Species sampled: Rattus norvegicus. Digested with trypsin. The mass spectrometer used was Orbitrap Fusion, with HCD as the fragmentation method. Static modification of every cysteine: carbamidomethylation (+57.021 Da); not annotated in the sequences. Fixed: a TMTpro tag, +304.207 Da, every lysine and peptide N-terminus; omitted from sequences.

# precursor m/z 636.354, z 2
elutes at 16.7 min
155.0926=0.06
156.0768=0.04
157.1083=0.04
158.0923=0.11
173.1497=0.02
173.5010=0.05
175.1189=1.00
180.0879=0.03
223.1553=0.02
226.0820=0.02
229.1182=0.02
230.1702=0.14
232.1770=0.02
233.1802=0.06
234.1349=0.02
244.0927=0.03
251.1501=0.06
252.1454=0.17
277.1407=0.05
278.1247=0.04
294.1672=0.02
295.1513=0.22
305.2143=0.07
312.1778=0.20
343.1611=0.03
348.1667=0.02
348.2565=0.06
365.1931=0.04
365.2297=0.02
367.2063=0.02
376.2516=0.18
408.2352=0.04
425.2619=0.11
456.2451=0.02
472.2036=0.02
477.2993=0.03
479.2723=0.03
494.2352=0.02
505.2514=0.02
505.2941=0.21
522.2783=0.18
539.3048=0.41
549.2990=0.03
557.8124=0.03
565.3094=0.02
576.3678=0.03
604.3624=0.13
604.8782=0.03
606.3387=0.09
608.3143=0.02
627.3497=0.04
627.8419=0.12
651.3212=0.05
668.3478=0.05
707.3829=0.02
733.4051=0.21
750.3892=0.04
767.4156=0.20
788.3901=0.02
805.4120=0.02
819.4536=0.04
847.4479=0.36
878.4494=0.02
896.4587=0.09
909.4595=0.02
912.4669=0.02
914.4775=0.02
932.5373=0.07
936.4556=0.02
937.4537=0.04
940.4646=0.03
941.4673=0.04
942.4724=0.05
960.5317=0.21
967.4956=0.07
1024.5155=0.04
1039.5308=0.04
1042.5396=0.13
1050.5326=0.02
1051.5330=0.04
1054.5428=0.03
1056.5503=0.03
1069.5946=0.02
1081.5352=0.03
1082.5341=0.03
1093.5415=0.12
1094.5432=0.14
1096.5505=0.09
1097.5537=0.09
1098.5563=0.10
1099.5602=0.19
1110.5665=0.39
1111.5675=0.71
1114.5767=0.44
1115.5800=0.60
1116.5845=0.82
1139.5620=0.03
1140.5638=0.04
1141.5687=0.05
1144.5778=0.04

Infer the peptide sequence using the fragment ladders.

The 2+ precursor at m/z 636.354 corresponds to a neutral mass of 1270.693 Da.

Stepping through the y ions from the C-terminus, beginning from water plus a proton (19.018):
y1 175.1189: +156.1011 = R
y2 312.1778: +137.0589 = H
y3 425.2619: +113.0841 = L/I
y4 539.3048: +114.0429 = N
y5 668.3478: +129.0430 = E
y6 767.4156: +99.0678 = V
y7 896.4587: +129.0431 = E
From the final y ion to the full peptide (MH+): 375.24 = A with the terminal +304.21

b ions read from the N-terminal end; the starting point is a proton (1.007):
b1 376.2516: +375.2443 = A with the terminal +304.21
b2 505.2941: +129.0425 = E
b3 604.3624: +99.0683 = V
b4 733.4051: +129.0427 = E
b5 847.4479: +114.0428 = N
b6 960.5317: +113.0838 = L/I
Final b -> MH+ less water: 293.16 = a gap, perhaps H + R

Matched peptide: AEVENLHR. Calculated mass: 1270.695 Da. Note that the steps do not separate L from I.

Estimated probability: 0.99
Identified fragments: 175.1189 -> y1, 312.1778 -> y2, 425.2619 -> y3, 539.3048 -> y4, 668.3478 -> y5, 767.4156 -> y6, 896.4587 -> y7, 376.2516 -> b1, 505.2941 -> b2, 604.3624 -> b3, 733.4051 -> b4, 847.4479 -> b5, 960.5317 -> b6, 549.2990 -> b7^2, 157.1083 -> y1-18, 158.0923 -> y1-17, 294.1672 -> y2-18, 295.1513 -> y2-17, 408.2352 -> y3-17, 522.2783 -> y4-17, 651.3212 -> y5-17, 750.3892 -> y6-17, 878.4494 -> y7-18, 348.2565 -> a1, 477.2993 -> a2, 576.3678 -> a3, 819.4536 -> a5, 932.5373 -> a6, 627.3497 -> prec-18^2, 627.8419 -> prec-17^2, 223.1553 -> internal-LH-28, 226.0820 -> internal-EN-18, 229.1182 -> internal-EV, 244.0927 -> internal-EN, 251.1501 -> internal-LH, 343.1611 -> internal-VEN, 365.1931 -> internal-NLH, 456.2451 -> internal-VENL, 472.2036 -> internal-EVEN, 494.2352 -> internal-ENLH, 305.2143 -> tag ion